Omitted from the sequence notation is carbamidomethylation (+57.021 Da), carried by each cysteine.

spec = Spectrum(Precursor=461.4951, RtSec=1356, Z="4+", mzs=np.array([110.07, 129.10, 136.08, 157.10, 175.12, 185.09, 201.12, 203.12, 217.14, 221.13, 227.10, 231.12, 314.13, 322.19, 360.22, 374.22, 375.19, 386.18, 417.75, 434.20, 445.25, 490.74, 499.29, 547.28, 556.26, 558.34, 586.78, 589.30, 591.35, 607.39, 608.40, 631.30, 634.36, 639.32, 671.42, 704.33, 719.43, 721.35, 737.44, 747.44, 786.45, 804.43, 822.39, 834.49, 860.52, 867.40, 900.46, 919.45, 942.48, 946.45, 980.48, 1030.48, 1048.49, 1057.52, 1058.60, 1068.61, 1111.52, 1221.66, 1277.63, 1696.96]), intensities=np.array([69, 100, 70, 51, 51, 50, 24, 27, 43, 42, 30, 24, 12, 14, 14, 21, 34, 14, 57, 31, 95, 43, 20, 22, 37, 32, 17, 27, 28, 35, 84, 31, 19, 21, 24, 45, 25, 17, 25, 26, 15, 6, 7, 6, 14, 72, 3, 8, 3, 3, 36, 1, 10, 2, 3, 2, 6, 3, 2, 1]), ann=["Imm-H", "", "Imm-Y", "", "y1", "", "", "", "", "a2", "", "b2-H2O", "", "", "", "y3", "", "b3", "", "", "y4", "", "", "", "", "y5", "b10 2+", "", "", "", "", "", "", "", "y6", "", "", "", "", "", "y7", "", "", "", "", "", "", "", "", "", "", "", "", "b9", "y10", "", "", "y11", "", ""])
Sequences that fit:
#1 TFHHVYSGKDLIAQAR (prob. 99%)
Modified residues: none | Theoretical neutral mass: 1841.9537 Da | Explained intensity: 29% | Bonds covered: 9 of 15 | Protein: Nucleolar RNA helicase 2 (DDX21, Q9NR30) | Measured neutral mass: 1841.951 Da | Order not fixed by the main ion series: T1-H3, H4-V5, S7-K9, Q14-A15

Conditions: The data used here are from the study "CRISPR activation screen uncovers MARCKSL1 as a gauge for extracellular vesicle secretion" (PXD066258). Sampled organism(s): Homo sapiens. Digest: trypsin. Fragmentation was done with HCD.